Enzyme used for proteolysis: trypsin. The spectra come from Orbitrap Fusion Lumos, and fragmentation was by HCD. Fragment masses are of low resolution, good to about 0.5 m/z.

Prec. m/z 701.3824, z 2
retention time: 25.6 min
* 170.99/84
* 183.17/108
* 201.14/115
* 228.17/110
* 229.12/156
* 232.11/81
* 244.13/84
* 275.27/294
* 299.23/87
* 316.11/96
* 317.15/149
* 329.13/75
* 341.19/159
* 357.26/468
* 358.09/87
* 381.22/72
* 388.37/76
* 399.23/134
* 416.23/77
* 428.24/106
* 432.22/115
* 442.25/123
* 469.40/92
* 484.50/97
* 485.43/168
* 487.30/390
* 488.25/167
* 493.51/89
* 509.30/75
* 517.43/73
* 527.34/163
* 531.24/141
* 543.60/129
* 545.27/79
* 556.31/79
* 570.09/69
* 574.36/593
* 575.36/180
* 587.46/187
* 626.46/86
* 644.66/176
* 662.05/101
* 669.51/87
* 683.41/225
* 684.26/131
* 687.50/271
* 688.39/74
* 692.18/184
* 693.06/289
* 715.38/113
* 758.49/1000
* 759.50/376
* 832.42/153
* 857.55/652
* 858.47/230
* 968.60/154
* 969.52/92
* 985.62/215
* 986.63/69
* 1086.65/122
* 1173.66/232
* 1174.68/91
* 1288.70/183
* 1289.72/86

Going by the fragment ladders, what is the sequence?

The precursor is at m/z 701.3824, its charge is 2+, and its neutral mass is 1400.750 Da.

y series, C-terminal residue first, counted from water plus a proton (19.018):
y2 275.27: +256.25 = tentatively K/Q + K/Q
y4 487.30: +212.03 = possibly D + P, or L/I + V (order not shown)
y5 574.36: +87.06 = S
y6 687.50: +113.14 = L/I
y7 758.49: +70.99 = A
y8 857.55: +99.06 = V
y9 985.62: +128.07 = K/Q
y10 1086.65: +101.03 = T
y11 1173.66: +87.01 = S
y12 1288.70: +115.04 = D
How far from the last y ion to MH+? 113.06 = L/I

Reading from the N-terminal end, the b series starts at a proton (1.007):
b2 229.12: +228.11 = possibly D + L/I, or E + V, or M + P, or N + N (order not shown)
b3 316.11: +86.99 = S
b5 545.27: +229.16 = possibly D + N, or K/Q + T (order not shown)
b7 715.38: +170.11 = possibly A + V, or G + L/I (order not shown)

Partial sequence: LDST(K/Q)VALS[gap 212.03][gap 256.25]. Mass does not tell L from I, so L stands for either.

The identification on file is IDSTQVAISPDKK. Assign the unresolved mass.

PD weighs 212.080, for the gap of 212.03.
KK weighs 256.190, for the gap of 256.25.
Calculated mass 1400.751 Da; observed 1400.750 Da.

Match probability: 99%
Assigned peaks: 758.49 -> y7; 857.55 -> y8; 574.36 -> y5; 487.30 -> y4; 759.50 -> y7 iso1; 275.27 -> y2; 687.50 -> y6; 1173.66 -> y11; 858.47 -> y8 iso1; 985.62 -> y9; 587.46 -> y11++; 1288.70 -> y12; 575.36 -> y5 iso1; 488.25 -> y4 iso1; 527.34 -> b5-H2O; 229.12 -> b2; 968.60 -> y9-NH3; 399.23 -> b4-H2O; 1086.65 -> y10; 201.14 -> a2; 715.38 -> b7; 316.11 -> b3; 969.52 -> y9-NH3 iso1; 469.40 -> y4-H2O; 1174.68 -> y11 iso1; 493.51 -> y9++; 1289.72 -> y12 iso1; 556.31 -> y5-H2O; 545.27 -> b5; 688.39 -> y6 iso1; 517.43 -> a5; 986.63 -> y9 iso1